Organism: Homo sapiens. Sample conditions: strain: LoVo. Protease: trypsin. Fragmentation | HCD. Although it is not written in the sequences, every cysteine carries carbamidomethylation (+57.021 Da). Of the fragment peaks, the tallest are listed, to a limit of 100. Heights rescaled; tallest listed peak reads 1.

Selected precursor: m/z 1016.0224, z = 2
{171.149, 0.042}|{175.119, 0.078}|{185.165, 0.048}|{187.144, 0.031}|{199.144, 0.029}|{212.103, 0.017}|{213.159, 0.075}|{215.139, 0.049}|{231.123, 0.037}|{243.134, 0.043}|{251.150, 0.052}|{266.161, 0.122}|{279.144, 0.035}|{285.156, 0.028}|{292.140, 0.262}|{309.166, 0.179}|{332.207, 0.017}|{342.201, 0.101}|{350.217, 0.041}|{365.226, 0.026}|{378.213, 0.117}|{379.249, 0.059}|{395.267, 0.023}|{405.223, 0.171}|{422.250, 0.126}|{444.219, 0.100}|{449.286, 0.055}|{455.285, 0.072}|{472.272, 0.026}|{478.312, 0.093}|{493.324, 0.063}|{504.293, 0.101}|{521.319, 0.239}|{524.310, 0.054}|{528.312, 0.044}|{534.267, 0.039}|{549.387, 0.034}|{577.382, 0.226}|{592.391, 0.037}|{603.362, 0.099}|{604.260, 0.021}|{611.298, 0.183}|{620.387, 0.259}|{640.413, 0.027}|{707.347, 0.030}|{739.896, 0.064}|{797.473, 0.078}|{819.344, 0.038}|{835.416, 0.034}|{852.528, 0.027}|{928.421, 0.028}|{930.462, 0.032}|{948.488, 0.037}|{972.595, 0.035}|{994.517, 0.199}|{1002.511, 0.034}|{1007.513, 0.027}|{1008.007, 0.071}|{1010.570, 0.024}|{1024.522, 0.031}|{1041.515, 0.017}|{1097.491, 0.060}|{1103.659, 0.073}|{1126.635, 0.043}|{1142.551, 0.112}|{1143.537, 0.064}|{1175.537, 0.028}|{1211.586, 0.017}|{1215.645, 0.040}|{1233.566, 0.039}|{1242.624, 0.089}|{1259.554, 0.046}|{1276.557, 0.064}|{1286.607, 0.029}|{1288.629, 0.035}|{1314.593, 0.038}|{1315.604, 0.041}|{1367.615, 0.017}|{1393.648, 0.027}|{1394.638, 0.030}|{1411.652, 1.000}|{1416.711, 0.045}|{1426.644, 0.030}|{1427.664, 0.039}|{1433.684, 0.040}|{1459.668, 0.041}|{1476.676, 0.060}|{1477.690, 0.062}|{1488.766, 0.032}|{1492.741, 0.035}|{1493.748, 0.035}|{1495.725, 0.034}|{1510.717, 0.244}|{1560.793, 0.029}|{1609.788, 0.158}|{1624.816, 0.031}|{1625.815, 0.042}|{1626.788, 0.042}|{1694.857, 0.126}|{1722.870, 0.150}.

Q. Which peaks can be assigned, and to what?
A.
171.15: internal-VV-CO
175.12: y(1)
185.17: internal-LV-CO
187.14: internal-TI-CO
199.14: internal-VV
213.16: internal-LV
215.14: internal-TI
251.15: internal-HL
292.14: b(2)-NH3
309.17: b(2)
350.22: internal-HLV
405.22: b(3)-NH3
422.25: b(3)
449.29: internal-HLVV
493.32: a(4)
504.29: b(4)-NH3
521.32: b(4)
592.39: a(5)
603.36: b(5)-NH3
611.30: y(5)
620.39: b(5)
928.42: y(8)
930.46: y(17)(2+)
1007.51: prec-NH3(2+)
1142.55: y(10)
1314.59: y(12)
1315.60: y(12) 13C
1393.65: y(13)-H2O
1411.65: y(13)
1510.72: y(14)
1560.79: b(15)-H2O
1609.79: y(15)
1722.87: y(16)

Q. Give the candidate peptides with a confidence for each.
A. (+43.01)-KHLVVPGDTITTDTGFMR, 99%

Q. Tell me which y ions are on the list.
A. y1, y5, y8, y10, y12, y13, y14, y15, y16 and y17.

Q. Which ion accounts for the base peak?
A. What appears at m/z 1411.652 is y(13), namely the last 13 residues (PGDTITTDTGFMR), charge 1+.

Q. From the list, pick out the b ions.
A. b2, b3, b4 and b5.

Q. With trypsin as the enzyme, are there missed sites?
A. The chain stayed uncut after K1, which makes 1.